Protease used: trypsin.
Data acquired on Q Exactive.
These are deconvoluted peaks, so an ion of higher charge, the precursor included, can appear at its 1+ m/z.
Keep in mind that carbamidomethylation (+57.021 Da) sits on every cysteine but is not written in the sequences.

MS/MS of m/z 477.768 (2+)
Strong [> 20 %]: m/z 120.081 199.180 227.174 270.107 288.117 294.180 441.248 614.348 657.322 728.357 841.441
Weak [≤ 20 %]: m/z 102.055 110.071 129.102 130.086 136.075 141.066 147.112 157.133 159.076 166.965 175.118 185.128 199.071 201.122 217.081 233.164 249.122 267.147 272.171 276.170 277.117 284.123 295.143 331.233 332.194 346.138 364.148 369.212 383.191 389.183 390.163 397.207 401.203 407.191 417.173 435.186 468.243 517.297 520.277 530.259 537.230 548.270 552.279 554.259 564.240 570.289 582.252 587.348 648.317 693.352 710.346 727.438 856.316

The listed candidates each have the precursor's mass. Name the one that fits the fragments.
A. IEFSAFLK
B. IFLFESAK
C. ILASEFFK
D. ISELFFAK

C, namely ILASEFFK. Matching the b and y ions to the spectrum gives 3 for A, 2 for B, 8 for C and 3 for D.

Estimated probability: 99%
Marked peaks:
- a2, 199.180
- y6, 728.357
- y7, 841.441
- y2, 294.180
- b2, 227.174
- y3, 441.248
- y5, 657.322
- imm. F, 120.081
- internal-ASE-H2O, 270.107
- internal-ASE, 288.117
- y1, 147.112
- y1-H2O, 129.102
- internal-ASEF, 435.186
- internal-SEF, 364.148
- y4, 570.289
- y1-NH3, 130.086
- internal-SE, 217.081
- internal-FF-CO, 267.147
- internal-AS, 159.076
- internal-EF, 277.117
- y2-H2O, 276.170
- y6-H2O, 710.346
- internal-AS-H2O, 141.066
- internal-LA-CO, 157.133
- internal-LA, 185.128
- imm. E, 102.055
- internal-FF, 295.143
- internal-SEF-H2O, 346.138
- y4-H2O, 552.279
- internal-SE-H2O, 199.071
- internal-EF-CO, 249.122
- internal-LASE, 401.203